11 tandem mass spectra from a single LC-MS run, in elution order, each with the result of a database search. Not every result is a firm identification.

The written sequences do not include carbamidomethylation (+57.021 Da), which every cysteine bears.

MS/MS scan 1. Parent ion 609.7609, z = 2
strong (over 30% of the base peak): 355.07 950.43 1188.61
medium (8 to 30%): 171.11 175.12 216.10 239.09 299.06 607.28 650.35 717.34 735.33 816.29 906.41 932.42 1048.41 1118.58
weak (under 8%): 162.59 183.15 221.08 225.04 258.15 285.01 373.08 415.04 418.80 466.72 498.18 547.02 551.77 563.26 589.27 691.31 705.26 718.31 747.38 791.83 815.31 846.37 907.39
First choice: AVSQQTS[Phospho]FDR
Reliability: moderate
Not ruled out: AVSQQT[Phospho]SFDR, very low
The doubt is over which residue is modified.
Peak assignments under the best match: 175.12 y1; 705.26 y5; 1048.41 y8; 171.11 b2; 258.15 b3; 607.28 y5-H3PO4; 815.31 y6-H2O; 816.29 y6-NH3; 950.43 y8-H3PO4

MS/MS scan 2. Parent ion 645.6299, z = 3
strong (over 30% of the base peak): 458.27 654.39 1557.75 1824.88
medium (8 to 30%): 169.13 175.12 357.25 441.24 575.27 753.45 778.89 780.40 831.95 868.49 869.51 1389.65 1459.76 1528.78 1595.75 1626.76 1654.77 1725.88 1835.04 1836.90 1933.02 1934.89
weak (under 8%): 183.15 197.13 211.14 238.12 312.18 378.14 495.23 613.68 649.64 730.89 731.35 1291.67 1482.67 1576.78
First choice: LPS[Phospho]PAGSVKAS[Phospho]PELEHR
Reliability: high
Not ruled out: LPS[Phospho]PAGS[Phospho]VKASPELEHR, very low
The doubt is over which residue is modified.
Monoisotopic mass: 1933.8700 Da
Precursor error: -1.1 ppm
Order not shown by the fragments: L1-P2, P4-A5, G6-S11, P12-E15
Peak assignments under the best match: 175.12 y1; 312.18 y2; 780.40 y6; 1389.65 y12; 1557.75 y14; 211.14 b2; 378.14 b3; 1291.67 y12-H3PO4; 1459.76 y14-H3PO4; 1626.76 y15-H3PO4; 183.15 a2

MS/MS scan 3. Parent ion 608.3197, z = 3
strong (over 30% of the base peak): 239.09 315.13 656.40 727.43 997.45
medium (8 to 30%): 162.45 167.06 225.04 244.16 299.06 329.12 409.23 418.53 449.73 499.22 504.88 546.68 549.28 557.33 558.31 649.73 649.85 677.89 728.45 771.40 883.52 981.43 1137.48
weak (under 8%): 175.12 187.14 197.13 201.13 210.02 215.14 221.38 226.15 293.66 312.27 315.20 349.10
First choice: APNTHFSNAGVAVLEAPK
Reliability: high
Not ruled out: nothing close
Monoisotopic mass: 1821.9373 Da
Precursor error: -0.0 ppm
Order not shown by the fragments: A1-A9, L14-E15, P17-K18
Peak assignments: 244.16 y2; 315.20 y3; 557.33 y5; 656.40 y6; 727.43 y7; 883.52 y9; 997.45 b10; 499.22 b10++; 226.15 y2-H2O

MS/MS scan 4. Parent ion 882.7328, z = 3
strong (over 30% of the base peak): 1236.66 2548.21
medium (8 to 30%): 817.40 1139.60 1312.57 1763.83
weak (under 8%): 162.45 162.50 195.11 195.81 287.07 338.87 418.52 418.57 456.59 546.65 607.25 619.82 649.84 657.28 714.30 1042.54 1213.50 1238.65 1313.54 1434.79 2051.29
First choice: AGS[Phospho]DAEDGKADDVVPPPKPWVCQK
Reliability: high
Not ruled out: nothing close
Monoisotopic mass: 2645.1833 Da
Precursor error: -2.5 ppm
Order not shown by the fragments: A1-D12, P17-K18, P19-K24
Peak assignments: 817.40 y6; 1042.54 y8; 1139.60 y9; 1236.66 y10; 1434.79 y12; 1213.50 b13-H3PO4; 607.25 b13-H3PO4++; 1312.57 b14-H3PO4; 195.11 int. PP

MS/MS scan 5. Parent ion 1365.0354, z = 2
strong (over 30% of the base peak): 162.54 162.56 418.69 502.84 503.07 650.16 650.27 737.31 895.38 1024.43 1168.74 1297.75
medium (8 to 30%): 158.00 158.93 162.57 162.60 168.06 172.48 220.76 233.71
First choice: SLSITQDQEYES[Phospho]DEEASDDLSCK
Reliability: very low
Not ruled out: S[Phospho]LSITQDQEYESDEEASDDLSCK, very low; SLSITQDQEY[Phospho]ESDEEASDDLSCK, very low
The doubt is over which residue is modified.
Peak assignments under the best match: 737.31 y6; 895.38 y8; 1024.43 y9

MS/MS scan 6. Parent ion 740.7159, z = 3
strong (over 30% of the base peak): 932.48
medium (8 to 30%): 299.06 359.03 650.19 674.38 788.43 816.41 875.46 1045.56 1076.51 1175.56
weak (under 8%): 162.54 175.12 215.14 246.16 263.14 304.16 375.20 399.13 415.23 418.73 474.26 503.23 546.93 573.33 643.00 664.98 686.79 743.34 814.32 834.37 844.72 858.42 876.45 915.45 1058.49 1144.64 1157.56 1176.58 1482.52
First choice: ELKECTPFAVIGSNTVVEAR
Reliability: very high
Not ruled out: nothing close
Monoisotopic mass: 2219.1256 Da
Precursor error: +0.1 ppm
Order not shown by the fragments: E1-F8
Peak assignments: 175.12 y1; 246.16 y2; 375.20 y3; 474.26 y4; 573.33 y5; 674.38 y6; 788.43 y7; 875.46 y8; 932.48 y9; 1045.56 y10; 1144.64 y11; 503.23 b8++; 1076.51 b9; 1175.56 b10; 858.42 y8-NH3; 915.45 y9-NH3; 743.34 b6-H2O; 1058.49 b9-H2O; 1157.56 b10-H2O; 215.14 a2; 415.23 int. PFAV

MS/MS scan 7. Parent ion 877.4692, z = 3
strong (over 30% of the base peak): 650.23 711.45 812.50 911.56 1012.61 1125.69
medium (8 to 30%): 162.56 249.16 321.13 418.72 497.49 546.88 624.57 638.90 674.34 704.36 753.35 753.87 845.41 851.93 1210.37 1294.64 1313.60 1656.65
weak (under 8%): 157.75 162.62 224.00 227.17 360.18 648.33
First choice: YIEKAS[Phospho]PLHESGIITVTPAAAILR
Reliability: moderate
Not ruled out: YIEKASPLHES[Phospho]GIITVTPAAAILR, very low
The doubt is over which residue is modified.
Peak assignments under the best match: 711.45 y7; 812.50 y8; 911.56 y9; 1012.61 y10; 1125.69 y11; 753.35 b13++; 674.34 b6-H3PO4; 1294.64 b12-H3PO4; 704.36 b13-H3PO4++; 249.16 a2; 227.17 int. II

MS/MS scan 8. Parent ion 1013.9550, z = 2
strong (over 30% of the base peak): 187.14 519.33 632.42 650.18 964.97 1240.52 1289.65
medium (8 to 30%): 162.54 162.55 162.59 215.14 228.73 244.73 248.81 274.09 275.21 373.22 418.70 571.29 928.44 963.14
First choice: TLYDFTGS[Phospho]DAEDLPFKK
Reliability: moderate
Not ruled out: TLYDFT[Phospho]GSDAEDLPFKK, very low
The doubt is over which residue is modified.
Peak assignments under the best match: 275.21 y2; 519.33 y4; 632.42 y5; 215.14 b2; 1289.65 y12-H3PO4; 187.14 a2; 964.97 prec-H3PO4++; 373.22 int. PFK

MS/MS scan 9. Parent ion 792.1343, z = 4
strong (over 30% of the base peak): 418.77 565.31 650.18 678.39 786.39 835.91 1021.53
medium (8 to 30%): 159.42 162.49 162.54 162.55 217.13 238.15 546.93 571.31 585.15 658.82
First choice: INHTVILDDPFDDPSGLPIPDRS[Phospho]PEPTK
Reliability: low
Not ruled out: nothing close
Peak assignments: 571.31 y5; 658.82 y11++; 835.91 y15++; 565.31 b5; 678.39 b6; 1021.53 b9

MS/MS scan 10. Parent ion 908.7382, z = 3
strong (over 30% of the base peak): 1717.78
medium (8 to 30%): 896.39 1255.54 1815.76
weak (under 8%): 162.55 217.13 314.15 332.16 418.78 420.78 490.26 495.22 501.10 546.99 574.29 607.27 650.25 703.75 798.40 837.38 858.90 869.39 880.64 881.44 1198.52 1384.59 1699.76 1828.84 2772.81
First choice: S[Phospho]RSVDSALPFSLEGDSDYLDEVSR
Reliability: very low
Not ruled out: SRSVDS[Phospho]ALPFSLEGDSDYLDEVSR, very low; SRS[Phospho]VDSALPFSLEGDSDYLDEVSR, very low
The doubt is over which residue is modified.
Peak assignments under the best match: 490.26 y4; 881.44 y7; 1198.52 y10; 1255.54 y11; 1384.59 y12; 1828.84 y16; 162.55 b2++; 896.39 b8; 798.40 b8-H3PO4; 314.15 int. PFS-H2O; 332.16 int. PFS; 574.29 int. PFSLE

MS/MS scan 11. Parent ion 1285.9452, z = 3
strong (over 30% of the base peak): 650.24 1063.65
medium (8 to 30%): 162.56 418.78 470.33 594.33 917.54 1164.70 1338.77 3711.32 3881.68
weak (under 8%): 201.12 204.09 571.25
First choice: none found

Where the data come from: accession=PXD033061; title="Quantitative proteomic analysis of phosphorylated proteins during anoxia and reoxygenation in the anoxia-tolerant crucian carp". Origin (species): Carassius carassius. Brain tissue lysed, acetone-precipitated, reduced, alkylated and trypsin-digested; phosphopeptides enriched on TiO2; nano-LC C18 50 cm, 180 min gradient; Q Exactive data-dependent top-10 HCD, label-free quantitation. Experimental condition: material: brain; extract: phosphopeptides (TiO2 enrichment). Digestion: trypsin. These spectra were measured on Q Exactive.